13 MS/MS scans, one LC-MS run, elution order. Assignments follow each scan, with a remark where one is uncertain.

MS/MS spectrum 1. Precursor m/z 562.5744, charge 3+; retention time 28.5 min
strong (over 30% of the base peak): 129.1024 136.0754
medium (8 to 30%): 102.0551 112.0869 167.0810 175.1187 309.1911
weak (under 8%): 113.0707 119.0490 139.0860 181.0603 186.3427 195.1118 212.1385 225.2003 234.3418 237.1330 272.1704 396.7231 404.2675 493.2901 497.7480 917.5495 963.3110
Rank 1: TTEEQVQAST[Phospho]PC[Carbamidomethyl]PR as its M+2 isotope (0.30); alternatively TTEEQVQAS[Phospho]TPC[Carbamidomethyl]PR as its M+2 isotope (0.15)
Labelled peaks, assuming the first:
| m/z | ion |
|---|---|
| 102.0551 | immonium E |
| 112.0869 | immonium R-17 |
| 175.1187 | y1 |
| 272.1704 | y2 |

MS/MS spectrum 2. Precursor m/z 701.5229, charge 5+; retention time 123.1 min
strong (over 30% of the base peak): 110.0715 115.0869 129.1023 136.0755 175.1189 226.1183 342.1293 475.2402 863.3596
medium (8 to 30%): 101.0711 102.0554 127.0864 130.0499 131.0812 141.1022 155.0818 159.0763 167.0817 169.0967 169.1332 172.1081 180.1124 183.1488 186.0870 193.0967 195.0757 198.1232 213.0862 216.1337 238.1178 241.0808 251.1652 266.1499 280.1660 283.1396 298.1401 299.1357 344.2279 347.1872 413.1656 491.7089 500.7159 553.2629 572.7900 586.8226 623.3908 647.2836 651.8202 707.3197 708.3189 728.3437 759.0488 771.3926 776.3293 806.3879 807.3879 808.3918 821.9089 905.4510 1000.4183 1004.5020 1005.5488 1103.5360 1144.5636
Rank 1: KSKS[Phospho]PIPGQGYLGTERPSS[Phospho]VSSVHSEGDYHR as its M+1 isotope (0.15); alternatively KSKS[Phospho]PIPGQGYLGTERPSSVS[Phospho]SVHSEGDYHR as its M+1 isotope (0.15); alternatively KSKS[Phospho]PIPGQGYLGTERPS[Phospho]SVSSVHSEGDYHR as its M+1 isotope (0.15); alternatively KSKS[Phospho]PIPGQGY[Phospho]LGTERPSSVSSVHSEGDYHR as its M+1 isotope (0.15)
Labelled peaks, assuming the first:
| m/z | ion |
|---|---|
| 110.0715 | immonium H |
| 175.1189 | y1 |
| 863.3596 | y7 |
| 475.2402 | y3 |
| 136.0755 | immonium Y |
| 500.7159 | y8^2+ |
| 283.1396 | int. PGQ |
| 198.1232 | b2-18 |
| 776.3293 | y6 |
| 102.0554 | immonium E |
| 647.2836 | y5 |
| 1000.4183 | y8 |
| 101.0711 | immonium Q |
| 623.3908 | b6-98 |
| 491.7089 | y8-18^2+ |
| 216.1337 | b2 |
| 344.2279 | b3 |

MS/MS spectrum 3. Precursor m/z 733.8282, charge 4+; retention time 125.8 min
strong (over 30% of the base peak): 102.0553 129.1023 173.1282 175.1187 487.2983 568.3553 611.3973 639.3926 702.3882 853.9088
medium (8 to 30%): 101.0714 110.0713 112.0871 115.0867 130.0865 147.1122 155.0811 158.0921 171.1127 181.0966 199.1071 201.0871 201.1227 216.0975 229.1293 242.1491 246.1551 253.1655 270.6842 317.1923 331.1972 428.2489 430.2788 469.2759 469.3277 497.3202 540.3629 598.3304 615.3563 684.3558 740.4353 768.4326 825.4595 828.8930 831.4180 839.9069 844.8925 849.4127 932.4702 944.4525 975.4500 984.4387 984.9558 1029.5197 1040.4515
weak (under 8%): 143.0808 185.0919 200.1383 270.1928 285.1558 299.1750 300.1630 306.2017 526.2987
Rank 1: LRGAVAAEGAS[Phospho]DT[Phospho]EREEPTESQGLAAR as its M+1 isotope (0.95)
Mods: phosphorylation on S11 and phosphorylation on T13
Labelled peaks:
| m/z | ion |
|---|---|
| 487.2983 | y5 |
| 175.1187 | y1 |
| 102.0553 | immonium E |
| 568.3553 | b6 |
| 639.3926 | b7 |
| 702.3882 | y7 |
| 611.3973 | a7 |
| 317.1923 | y3 |
| 540.3629 | a6 |
| 615.3563 | y6 |
| 497.3202 | b5 |
| 171.1127 | int. AV |
| 825.4595 | b9 |
| 768.4326 | b8 |
| 246.1551 | y2 |
| 253.1655 | b2-17 |
| 831.4180 | y8 |
| 158.0921 | y1-17 |
| 101.0714 | immonium Q |
| 242.1491 | int. AVA |
| 199.1071 | int. PT |
| 181.0966 | int. PT-18 |
| 740.4353 | a8 |
| 115.0867 | int. AA-28 |
| 598.3304 | y6-17 |
| 216.0975 | int. SQ |
| 1029.5197 | y10 |
| 229.1293 | y2-17 |
| 112.0871 | immonium R-17 |
| 932.4702 | y9 |
| 201.0871 | int. AE |
| 430.2788 | y4 |
| 300.1630 | y3-17 |
| 270.1928 | b2 |
| 143.0808 | int. AA |

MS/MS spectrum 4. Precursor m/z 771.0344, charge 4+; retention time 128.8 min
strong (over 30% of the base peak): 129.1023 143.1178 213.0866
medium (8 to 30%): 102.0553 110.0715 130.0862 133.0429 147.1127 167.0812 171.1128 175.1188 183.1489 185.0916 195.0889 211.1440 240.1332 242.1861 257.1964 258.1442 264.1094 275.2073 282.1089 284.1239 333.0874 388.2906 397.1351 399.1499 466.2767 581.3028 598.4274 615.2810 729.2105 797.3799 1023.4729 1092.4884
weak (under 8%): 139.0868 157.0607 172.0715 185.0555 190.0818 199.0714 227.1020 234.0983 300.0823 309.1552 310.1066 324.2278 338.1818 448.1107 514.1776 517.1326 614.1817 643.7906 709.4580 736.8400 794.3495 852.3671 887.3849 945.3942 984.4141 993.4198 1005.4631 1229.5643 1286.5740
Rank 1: GLNGC[Carbamidomethyl]DS[Phospho]PDPDADDSVGHS[Phospho]PESEDKYR as its M+2 isotope (0.90)
Mods: carbamidomethylation on C5, phosphorylation on S7 and phosphorylation on S19
Labelled peaks:
| m/z | ion |
|---|---|
| 143.1178 | a2 |
| 1023.4729 | y8 |
| 466.2767 | y3 |
| 110.0715 | immonium H |
| 175.1188 | y1 |
| 797.3799 | y6 |
| 133.0429 | immonium C(cam) |
| 171.1128 | b2 |
| 615.2810 | y10-98^2+ |
| 1092.4884 | y9-98 |
| 399.1499 | int. DPDA |
| 284.1239 | int. PDA |
| 333.0874 | int. GC[Carbamidomethyl]D |
| 581.3028 | y4 |
| 102.0553 | immonium E |
| 993.4198 | y18-98^2+ |
| 338.1818 | y2 |
| 514.1776 | int. PDADD |
| 736.8400 | y13-98^2+ |
| 1286.5740 | y11-98 |
| 643.7906 | y11-98^2+ |
| 1005.4631 | y8-18 |
| 887.3849 | y16-98^2+ |
| 1229.5643 | y10-98 |
| 794.3495 | y14-98^2+ |

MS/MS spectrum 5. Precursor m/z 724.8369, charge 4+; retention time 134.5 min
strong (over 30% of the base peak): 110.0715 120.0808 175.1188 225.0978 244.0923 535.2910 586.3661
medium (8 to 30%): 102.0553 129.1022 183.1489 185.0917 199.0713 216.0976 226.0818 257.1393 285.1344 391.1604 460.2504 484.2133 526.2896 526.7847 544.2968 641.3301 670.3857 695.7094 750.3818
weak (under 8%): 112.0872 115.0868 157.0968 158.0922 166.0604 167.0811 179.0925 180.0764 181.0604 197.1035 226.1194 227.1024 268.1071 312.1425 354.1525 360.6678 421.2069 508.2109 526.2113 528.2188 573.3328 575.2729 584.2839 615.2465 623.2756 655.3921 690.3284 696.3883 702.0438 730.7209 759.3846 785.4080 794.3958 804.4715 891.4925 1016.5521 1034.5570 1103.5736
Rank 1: NEFHSPIGLTRPS[Phospho]PDERES[Phospho]PSVKR as its M+1 isotope (0.70); alternatively NEFHS[Phospho]PIGLTRPSPDERES[Phospho]PSVKR as its M+1 isotope (0.15); alternatively NEFHSPIGLT[Phospho]RPSPDERES[Phospho]PSVKR as its M+1 isotope (0.05)
Labelled peaks, assuming the first:
| m/z | ion |
|---|---|
| 110.0715 | immonium H |
| 175.1188 | y1 |
| 535.2910 | y9-98^2+ |
| 586.3661 | y5 |
| 244.0923 | b2 |
| 225.0978 | int. HS |
| 120.0808 | immonium F |
| 285.1344 | int. FH |
| 216.0976 | a2 |
| 102.0553 | immonium E |
| 226.0818 | b2-18 |
| 391.1604 | b3 |
| 185.0917 | int. SP |
| 641.3301 | y11-98^2+ |
| 257.1393 | int. FH-28 |
| 112.0872 | immonium R-17 |
| 197.1035 | int. HS-28 |
| 157.0968 | int. SP-28 |
| 528.2188 | b4 |
| 584.2839 | y9^2+ |
| 167.0811 | int. SP-18 |
| 158.0922 | y1-17 |
| 575.2729 | y9-18^2+ |
| 655.3921 | y6-98 |
| 615.2465 | b5 |

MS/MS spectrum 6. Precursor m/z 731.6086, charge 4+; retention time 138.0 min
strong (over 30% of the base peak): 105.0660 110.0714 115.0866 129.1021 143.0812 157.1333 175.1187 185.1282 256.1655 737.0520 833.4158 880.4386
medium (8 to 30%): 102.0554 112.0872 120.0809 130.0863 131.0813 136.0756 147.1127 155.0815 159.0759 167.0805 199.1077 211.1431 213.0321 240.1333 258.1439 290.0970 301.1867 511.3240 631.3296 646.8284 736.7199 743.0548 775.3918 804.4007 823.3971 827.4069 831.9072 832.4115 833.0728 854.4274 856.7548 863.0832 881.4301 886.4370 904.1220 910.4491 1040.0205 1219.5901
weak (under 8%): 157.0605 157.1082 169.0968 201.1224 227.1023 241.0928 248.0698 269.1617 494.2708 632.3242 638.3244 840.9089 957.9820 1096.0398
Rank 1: IAAASSDLYLRPGSEQPGRPGS[Phospho]HGYVR as its M+2 isotope (0.80)
Labelled peaks:
| m/z | ion |
|---|---|
| 185.1282 | b2 |
| 157.1333 | a2 |
| 175.1187 | y1 |
| 110.0714 | immonium H |
| 256.1655 | b3 |
| 832.4115 | y16-98^2+ M+1 |
| 854.4274 | y8-98 |
| 831.9072 | y16-98^2+ |
| 136.0756 | immonium Y |
| 102.0554 | immonium E |
| 646.8284 | y12-98^2+ |
| 112.0872 | immonium R-17 |
| 631.3296 | y5 |
| 290.0970 | int. SSD |
| 157.1082 | y1-18 |
| 494.2708 | y4 |

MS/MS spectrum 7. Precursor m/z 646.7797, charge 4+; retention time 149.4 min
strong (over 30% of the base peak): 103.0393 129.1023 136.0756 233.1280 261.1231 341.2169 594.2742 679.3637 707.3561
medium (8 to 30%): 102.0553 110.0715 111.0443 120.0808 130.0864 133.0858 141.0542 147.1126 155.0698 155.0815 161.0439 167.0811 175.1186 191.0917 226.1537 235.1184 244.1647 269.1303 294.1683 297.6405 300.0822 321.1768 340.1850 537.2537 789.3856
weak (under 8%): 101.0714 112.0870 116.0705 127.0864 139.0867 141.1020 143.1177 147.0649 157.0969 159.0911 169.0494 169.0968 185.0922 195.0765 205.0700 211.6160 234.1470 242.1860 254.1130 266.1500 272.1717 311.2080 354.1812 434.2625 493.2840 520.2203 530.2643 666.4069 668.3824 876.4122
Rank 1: RHQDGLPYIDDS[Phospho]PSSS[Phospho]PHLSSK as its M+1 isotope (0.35); alternatively RHQDGLPY[Phospho]IDDSPSSS[Phospho]PHLSSK as its M+1 isotope (0.10); alternatively RHQDGLPYIDDSPS[Phospho]SS[Phospho]PHLSSK as its M+1 isotope (0.10); alternatively RHQDGLPYIDDS[Phospho]PS[Phospho]SSPHLSSK as its M+1 isotope (0.10)
Labelled peaks, assuming the first:
| m/z | ion |
|---|---|
| 129.1023 | y1-18 |
| 594.2742 | b5 |
| 679.3637 | a6 |
| 707.3561 | b6 |
| 136.0756 | immonium Y |
| 297.6405 | b5^2+ |
| 110.0715 | immonium H |
| 147.1126 | y1 |
| 537.2537 | b4 |
| 269.1303 | b4^2+ |
| 321.1768 | y3 |
| 130.0864 | y1-17 |
| 294.1683 | b2 |
| 354.1812 | b6^2+ |
| 112.0870 | immonium R-17 |
| 668.3824 | y6 |
| 434.2625 | y4 |
| 101.0714 | immonium Q |
| 234.1470 | y2 |
| 211.6160 | b3^2+ |
| 520.2203 | b4-17 |

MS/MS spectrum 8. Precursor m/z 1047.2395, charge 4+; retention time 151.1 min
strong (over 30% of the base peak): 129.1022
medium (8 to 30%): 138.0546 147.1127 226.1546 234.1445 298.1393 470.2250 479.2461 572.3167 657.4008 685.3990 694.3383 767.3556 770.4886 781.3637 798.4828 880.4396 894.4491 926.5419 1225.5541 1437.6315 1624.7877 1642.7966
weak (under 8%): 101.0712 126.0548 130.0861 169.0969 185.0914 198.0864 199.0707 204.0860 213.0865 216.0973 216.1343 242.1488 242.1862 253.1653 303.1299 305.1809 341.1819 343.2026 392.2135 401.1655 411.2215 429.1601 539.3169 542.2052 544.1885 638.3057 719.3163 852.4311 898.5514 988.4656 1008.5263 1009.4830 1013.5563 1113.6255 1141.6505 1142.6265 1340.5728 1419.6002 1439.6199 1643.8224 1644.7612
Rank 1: LRSGSALLQSQSS[Phospho]TEDPKDEPAELKPDSEDLSSQSSASK as its M+1 isotope (0.35); alternatively LRSGSALLQSQS[Phospho]STEDPKDEPAELKPDSEDLSSQSSASK as its M+1 isotope (0.35); alternatively LRSGSALLQSQSST[Phospho]EDPKDEPAELKPDSEDLSSQSSASK as its M+1 isotope (0.20); alternatively LRSGSALLQS[Phospho]QSSTEDPKDEPAELKPDSEDLSSQSSASK as its M+1 isotope (0.05)
Labelled peaks, assuming the first:
| m/z | ion |
|---|---|
| 129.1022 | y1-18 |
| 685.3990 | b7 |
| 1437.6315 | y14 |
| 798.4828 | b8 |
| 298.1393 | int. EPA |
| 926.5419 | b9 |
| 781.3637 | y8 |
| 226.1546 | int. PK |
| 479.2461 | y5 |
| 234.1445 | y2 |
| 894.4491 | y9 |
| 657.4008 | a7 |
| 470.2250 | int. EDPK |
| 572.3167 | b6 |
| 1642.7966 | b16-98 |
| 770.4886 | a8 |
| 147.1127 | y1 |
| 1225.5541 | y12 |
| 694.3383 | y7 |
| 544.1885 | int. PDSED |
| 101.0712 | immonium Q |
| 213.0865 | int. DP |
| 242.1862 | int. LK |
| 216.0973 | int. QS |
| 1009.4830 | y10 |
| 411.2215 | int. PAEL |
| 392.2135 | y4 |
| 130.0861 | y1-17 |
| 185.0914 | int. DP-28 |
| 169.0969 | int. PA |
| 341.1819 | int. DPK |
| 305.1809 | y3 |
| 719.3163 | y14^2+ |
| 988.4656 | y19^2+ |
| 253.1653 | b2-17 |
| 198.0864 | int. QS-18 |
| 539.3169 | int. PAELK |
| 242.1488 | int. LQ |
| 303.1299 | int. SQS |
| 429.1601 | int. PDSE |
| 1340.5728 | y13 |
| 343.2026 | b7^2+ |
| 216.1343 | y2-18 |
| 898.5514 | a9 |

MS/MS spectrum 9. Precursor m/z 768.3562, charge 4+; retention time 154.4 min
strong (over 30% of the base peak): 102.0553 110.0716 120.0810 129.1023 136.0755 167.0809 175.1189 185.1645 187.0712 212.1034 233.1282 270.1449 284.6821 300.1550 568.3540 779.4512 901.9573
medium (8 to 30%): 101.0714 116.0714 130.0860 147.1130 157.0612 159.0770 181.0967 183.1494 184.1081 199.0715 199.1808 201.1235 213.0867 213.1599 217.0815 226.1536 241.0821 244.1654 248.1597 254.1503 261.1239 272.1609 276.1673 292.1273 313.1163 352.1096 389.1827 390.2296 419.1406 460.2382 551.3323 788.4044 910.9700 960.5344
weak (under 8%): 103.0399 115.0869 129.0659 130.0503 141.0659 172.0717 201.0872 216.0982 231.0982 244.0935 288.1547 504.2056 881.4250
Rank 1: ADLIPYQDS[Phospho]PEGPDHSSASSGVPNPPKAR as its M+1 isotope (0.30); alternatively ADLIPYQDSPEGPDHSS[Phospho]ASSGVPNPPKAR as its M+1 isotope (0.05); alternatively ADLIPY[Phospho]QDSPEGPDHSSASSGVPNPPKAR as its M+1 isotope (0.05); alternatively ADLIPYQDSPEGPDHSSAS[Phospho]SGVPNPPKAR as its M+1 isotope (0.05)
Labelled peaks, assuming the first:
| m/z | ion |
|---|---|
| 779.4512 | y7 |
| 568.3540 | y5 |
| 300.1550 | b3 |
| 110.0716 | immonium H |
| 102.0553 | immonium E |
| 175.1189 | y1 |
| 136.0755 | immonium Y |
| 187.0712 | b2 |
| 284.6821 | y5^2+ |
| 390.2296 | y7^2+ |
| 101.0714 | immonium Q |
| 389.1827 | int. PYQ |
| 272.1609 | a3 |
| 159.0770 | a2 |
| 551.3323 | y5-17 |
| 276.1673 | y5-17^2+ |
| 254.1503 | int. GVP |
| 504.2056 | int. PYQD |

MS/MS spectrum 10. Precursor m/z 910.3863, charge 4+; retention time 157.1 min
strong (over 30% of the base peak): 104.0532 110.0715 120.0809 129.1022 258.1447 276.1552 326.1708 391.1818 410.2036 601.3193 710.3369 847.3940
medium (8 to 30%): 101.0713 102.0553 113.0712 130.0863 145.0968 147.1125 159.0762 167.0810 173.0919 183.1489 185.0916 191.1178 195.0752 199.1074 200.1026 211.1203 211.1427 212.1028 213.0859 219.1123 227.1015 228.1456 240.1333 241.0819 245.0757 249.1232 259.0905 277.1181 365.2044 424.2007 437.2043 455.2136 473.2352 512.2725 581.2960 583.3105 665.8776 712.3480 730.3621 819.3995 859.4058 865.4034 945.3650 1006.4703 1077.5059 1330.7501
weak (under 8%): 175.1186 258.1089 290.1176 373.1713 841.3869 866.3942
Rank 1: ARHFS[Phospho]EHPSTS[Phospho]KMNAQETATGMAFEEPIDEK as its M+2 isotope (0.30); alternatively ARHFS[Phospho]EHPS[Phospho]TSKMNAQETATGMAFEEPIDEK as its M+2 isotope (0.25); alternatively ARHFS[Phospho]EHPST[Phospho]SKMNAQETATGMAFEEPIDEK as its M+2 isotope (0.15); alternatively ARHFS[Phospho]EHPSTSKMNAQET[Phospho]ATGMAFEEPIDEK as its M+2 isotope (0.10)
Labelled peaks, assuming the first:
| m/z | ion |
|---|---|
| 601.3193 | y5 |
| 120.0809 | immonium F |
| 847.3940 | b7-98 |
| 391.1818 | y3 |
| 326.1708 | int. PID |
| 110.0715 | immonium H |
| 276.1552 | y2 |
| 258.1447 | y2-18 |
| 129.1022 | y1-18 |
| 710.3369 | b6-98 |
| 104.0532 | immonium M |
| 183.1489 | int. PI-28 |
| 424.2007 | b7-98^2+ |
| 147.1125 | y1 |
| 455.2136 | int. EPID |
| 712.3480 | y6-18 |
| 1006.4703 | y8 |
| 228.1456 | b2 |
| 191.1178 | int. AF-28 |
| 277.1181 | int. FE |
| 102.0553 | immonium E |
| 1077.5059 | y9 |
| 730.3621 | y6 |
| 581.2960 | b5-98 |
| 211.1203 | b2-17 |
| 227.1015 | int. EP |
| 859.4058 | y7 |
| 211.1427 | int. PI |
| 259.0905 | int. EE |
| 101.0713 | immonium Q |
| 241.0819 | int. EE-18 |
| 130.0863 | y1-17 |
| 365.2044 | b3 |
| 249.1232 | int. FE-28 |
| 219.1123 | int. AF |
| 159.0762 | int. TG |
| 173.0919 | int. TA |
| 167.0810 | int. PS-18 |
| 583.3105 | y5-18 |
| 512.2725 | b4 |
| 185.0916 | int. PS |
| 145.0968 | int. TA-28 |
| 945.3650 | b7 |
| 245.0757 | int. DE |
| 199.1074 | int. EP-28 |
| 200.1026 | int. AQ |
| 373.1713 | y3-18 |
| 258.1089 | int. QE |
| 841.3869 | y7-18 |
| 290.1176 | int. TGM |

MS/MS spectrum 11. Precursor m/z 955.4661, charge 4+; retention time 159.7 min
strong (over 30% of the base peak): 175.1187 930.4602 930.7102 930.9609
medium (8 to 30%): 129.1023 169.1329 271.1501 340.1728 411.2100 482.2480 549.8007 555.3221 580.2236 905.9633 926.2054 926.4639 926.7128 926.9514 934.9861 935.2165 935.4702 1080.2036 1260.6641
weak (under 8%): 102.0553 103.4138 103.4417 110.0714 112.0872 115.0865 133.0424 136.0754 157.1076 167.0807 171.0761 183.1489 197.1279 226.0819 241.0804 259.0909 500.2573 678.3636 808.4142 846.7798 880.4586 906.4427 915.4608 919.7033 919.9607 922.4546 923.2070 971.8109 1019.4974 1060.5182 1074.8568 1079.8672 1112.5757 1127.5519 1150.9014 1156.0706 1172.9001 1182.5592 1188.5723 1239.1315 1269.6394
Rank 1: RNS[Phospho]AAPVENC[Carbamidomethyl]TPLSSVSRPLQMNETTANRPSPVR as its M+2 isotope (0.85)
Mods: phosphorylation on S3 and carbamidomethylation on C10
Labelled peaks:
| m/z | ion |
|---|---|
| 930.9609 | prec-98^4+ M+2 |
| 930.7102 | prec-98^4+ M+1 |
| 930.4602 | prec-98^4+ |
| 175.1187 | y1 |
| 482.2480 | b5-98 |
| 1080.2036 | y29^3+ M+1 |
| 340.1728 | b3-98 |
| 580.2236 | b5 |
| 411.2100 | b4-98 |
| 1260.6641 | y23-17^2+ |
| 905.9633 | y16^2+ |
| 555.3221 | y5 |
| 271.1501 | b2 |
| 549.8007 | y10^2+ |
| 678.3636 | b7-98 |
| 102.0553 | immonium E |
| 112.0872 | immonium R-17 |
| 157.1076 | y1-18 |
| 1079.8672 | y29^3+ |
| 133.0424 | immonium C(cam) |

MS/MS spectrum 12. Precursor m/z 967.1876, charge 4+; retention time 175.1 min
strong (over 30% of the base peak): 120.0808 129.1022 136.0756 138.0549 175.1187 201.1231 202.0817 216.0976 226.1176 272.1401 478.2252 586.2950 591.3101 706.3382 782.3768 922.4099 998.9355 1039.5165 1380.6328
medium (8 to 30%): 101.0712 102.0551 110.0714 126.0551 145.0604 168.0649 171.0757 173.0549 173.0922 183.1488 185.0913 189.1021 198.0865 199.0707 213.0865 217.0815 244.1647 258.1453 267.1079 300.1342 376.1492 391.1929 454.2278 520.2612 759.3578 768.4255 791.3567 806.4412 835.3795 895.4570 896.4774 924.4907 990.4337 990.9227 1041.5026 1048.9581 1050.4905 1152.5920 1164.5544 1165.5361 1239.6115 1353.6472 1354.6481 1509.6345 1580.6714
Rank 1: SGIGDRPLQDLSNTS[Phospho]FVSNNTAESENKSEDLSSER as its M+2 isotope (0.45); alternatively SGIGDRPLQDLSNT[Phospho]SFVSNNTAESENKSEDLSSER as its M+2 isotope (0.25); alternatively SGIGDRPLQDLS[Phospho]NTSFVSNNTAESENKSEDLSSER as its M+2 isotope (0.25)
Labelled peaks, assuming the first:
| m/z | ion |
|---|---|
| 1039.5165 | b10 |
| 591.3101 | y5 |
| 175.1187 | y1 |
| 922.4099 | y8 |
| 120.0808 | immonium F |
| 998.9355 | y18^2+ |
| 216.0976 | int. NT |
| 202.0817 | int. SN |
| 478.2252 | y4 |
| 1380.6328 | y12 |
| 586.2950 | b6 |
| 201.1231 | int. LS |
| 706.3382 | y6 |
| 1164.5544 | y10 |
| 835.3795 | y7 |
| 1152.5920 | b11 |
| 924.4907 | b9 |
| 990.4337 | y18-17^2+ |
| 217.0815 | int. ES |
| 520.2612 | b10^2+ |
| 198.0865 | int. NT-18 |
| 102.0551 | immonium E |
| 199.0707 | int. ES-18 |
| 173.0549 | int. GD |
| 145.0604 | b2 |
| 101.0712 | immonium Q |
| 258.1453 | b3 |
| 454.2278 | int. PLQD |
| 391.1929 | y3 |
| 173.0922 | int. TA |

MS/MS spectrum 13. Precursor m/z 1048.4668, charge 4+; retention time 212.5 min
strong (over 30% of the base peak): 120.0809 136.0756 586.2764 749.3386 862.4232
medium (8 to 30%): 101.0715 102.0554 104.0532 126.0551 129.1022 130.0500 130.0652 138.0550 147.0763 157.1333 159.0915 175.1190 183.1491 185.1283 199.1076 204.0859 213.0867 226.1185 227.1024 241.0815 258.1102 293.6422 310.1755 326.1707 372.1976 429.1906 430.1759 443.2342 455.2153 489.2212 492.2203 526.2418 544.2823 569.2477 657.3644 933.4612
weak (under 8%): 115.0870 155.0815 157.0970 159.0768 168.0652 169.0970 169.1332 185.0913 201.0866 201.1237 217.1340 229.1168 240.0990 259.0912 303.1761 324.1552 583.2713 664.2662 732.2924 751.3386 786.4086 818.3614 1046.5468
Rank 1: MSDSADKPIDNDAEGVWS[Phospho]PDIEQSFQEALAIYPPC[Carbamidomethyl]GR as its M+2 isotope (0.30); alternatively MSDS[Phospho]ADKPIDNDAEGVWSPDIEQSFQEALAIYPPC[Carbamidomethyl]GR as its M+2 isotope (0.15); alternatively MS[Phospho]DSADKPIDNDAEGVWSPDIEQSFQEALAIYPPC[Carbamidomethyl]GR as its M+2 isotope (0.10); alternatively MSDSADKPIDNDAEGVWSPDIEQS[Phospho]FQEALAIYPPC[Carbamidomethyl]GR as its M+2 isotope (0.05)
Labelled peaks, assuming the first:
| m/z | ion |
|---|---|
| 586.2764 | y5 |
| 749.3386 | y6 |
| 120.0809 | immonium F |
| 136.0756 | immonium Y |
| 862.4232 | y7 |
| 933.4612 | y8 |
| 213.0867 | int. PD |
| 129.1022 | int. GV-28 |
| 293.6422 | y5^2+ |
| 489.2212 | y4 |
| 159.0915 | immonium W |
| 157.1333 | int. AL-28 |
| 175.1190 | y1 |
| 569.2477 | y5-17 |
| 455.2153 | int. PDIE |
| 258.1102 | int. EQ |
| 102.0554 | immonium E |
| 326.1707 | int. PID |
| 104.0532 | immonium M |
| 101.0715 | immonium Q |
| 185.1283 | int. AL |
| 201.0866 | int. AE |
| 240.0990 | int. EQ-18 |
| 229.1168 | int. ID |
| 201.1237 | int. ID-28 |
| 185.0913 | int. PD-28 |
| 157.0970 | int. GV |
| 583.2713 | int. PDIEQ |
| 1046.5468 | y9 |
| 159.0768 | int. SA |

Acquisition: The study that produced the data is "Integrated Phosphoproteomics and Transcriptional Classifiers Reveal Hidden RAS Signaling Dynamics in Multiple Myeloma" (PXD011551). organism=Homo sapiens. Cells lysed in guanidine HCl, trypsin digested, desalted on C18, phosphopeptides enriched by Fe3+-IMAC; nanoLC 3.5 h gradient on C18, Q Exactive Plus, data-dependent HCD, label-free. Sample details: health: multiple myeloma; strain: MM.1S; extract: phosphopeptide enrichment (Fe3+-IMAC). The proteins were cleaved with trypsin. Fragmentation: HCD; instrument: Q Exactive Plus.